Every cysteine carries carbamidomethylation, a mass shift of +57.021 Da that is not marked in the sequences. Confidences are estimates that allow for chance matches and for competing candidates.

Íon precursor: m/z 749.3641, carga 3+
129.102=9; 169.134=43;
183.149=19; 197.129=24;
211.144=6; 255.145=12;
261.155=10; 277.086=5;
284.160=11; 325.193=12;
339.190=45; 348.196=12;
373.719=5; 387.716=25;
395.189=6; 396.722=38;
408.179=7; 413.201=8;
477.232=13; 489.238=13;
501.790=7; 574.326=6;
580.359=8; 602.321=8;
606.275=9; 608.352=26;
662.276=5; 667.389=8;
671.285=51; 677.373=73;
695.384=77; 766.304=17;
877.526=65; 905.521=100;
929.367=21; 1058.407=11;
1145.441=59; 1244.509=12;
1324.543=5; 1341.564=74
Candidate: RASPPVSPIPVSEYCESENK, 0.99
Molecular formula: C96H152N26O34S; Calculated monoisotopic mass: 2245.0685 Da; Intensity explained: 94%; Observed mass: 2245.070 Da; Residues the ladder does not order: R1-P5, S17-E18, N19-K20
Fragment matches:
129.102=9 y1-H2O; 169.134=43 int(PV-CO);
183.149=19 int(PI-CO); 197.129=24 int(PV);
211.144=6 int(PI); 255.145=12 b5^2+;
261.155=10 y2; 277.086=5 ?;
284.160=11 int(PVS); 325.193=12 ?;
339.190=45 b7-H2O^2+; 348.196=12 b7^2+;
373.719=5 ?; 387.716=25 b8-H2O^2+;
395.189=6 ?; 396.722=38 b8^2+;
408.179=7 ?; 413.201=8 int(PVSE);
477.232=13 y4; 489.238=13 ?;
501.790=7 b10^2+; 574.326=6 ?;
580.359=8 a6; 602.321=8 ?;
606.275=9 y5; 608.352=26 b6;
662.276=5 y11-H2O^2+; 667.389=8 a7;
671.285=51 y11^2+; 677.373=73 b7-H2O;
695.384=77 b7; 766.304=17 y6;
877.526=65 a9; 905.521=100 b9;
929.367=21 y7; 1058.407=11 y8;
1145.441=59 y9; 1244.509=12 y10;
1324.543=5 y11-NH3; 1341.564=74 y11

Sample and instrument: Sample details: run type: standard. Ions fragmented via HCD. Material: synthetic peptides.